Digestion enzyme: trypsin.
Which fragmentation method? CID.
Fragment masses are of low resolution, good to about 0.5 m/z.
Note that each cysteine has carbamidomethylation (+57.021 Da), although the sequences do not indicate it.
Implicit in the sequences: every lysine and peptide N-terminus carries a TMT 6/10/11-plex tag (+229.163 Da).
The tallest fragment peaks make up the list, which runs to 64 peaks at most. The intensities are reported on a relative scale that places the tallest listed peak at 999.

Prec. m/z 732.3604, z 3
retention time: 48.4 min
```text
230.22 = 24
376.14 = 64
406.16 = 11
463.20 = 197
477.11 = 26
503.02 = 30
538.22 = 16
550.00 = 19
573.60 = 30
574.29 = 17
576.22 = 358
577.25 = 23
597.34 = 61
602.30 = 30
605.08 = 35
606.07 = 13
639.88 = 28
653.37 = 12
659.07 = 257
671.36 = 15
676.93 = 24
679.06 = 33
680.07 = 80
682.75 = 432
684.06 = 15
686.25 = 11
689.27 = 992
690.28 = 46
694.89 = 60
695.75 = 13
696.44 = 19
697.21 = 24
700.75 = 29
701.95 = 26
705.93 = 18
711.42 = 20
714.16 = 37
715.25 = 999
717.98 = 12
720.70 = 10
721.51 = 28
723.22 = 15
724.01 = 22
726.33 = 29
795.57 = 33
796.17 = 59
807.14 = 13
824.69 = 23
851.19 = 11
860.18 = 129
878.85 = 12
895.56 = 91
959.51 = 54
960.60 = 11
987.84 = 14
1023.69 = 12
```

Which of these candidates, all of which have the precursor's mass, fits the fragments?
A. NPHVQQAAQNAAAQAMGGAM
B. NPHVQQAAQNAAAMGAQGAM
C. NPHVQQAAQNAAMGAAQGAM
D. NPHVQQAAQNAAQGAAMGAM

C, sequence NPHVQQAAQNAAMGAAQGAM.

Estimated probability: 99%
Peak assignments: 477.11 y5, 503.02 b7++, 602.30 b9++, 605.08 y7, 606.07 y7 iso1, 694.89 b11++, 721.51 b12-H2O++, 796.17 b13++, 824.69 b14++, 860.18 b15++, 895.56 b16++, 959.51 b17++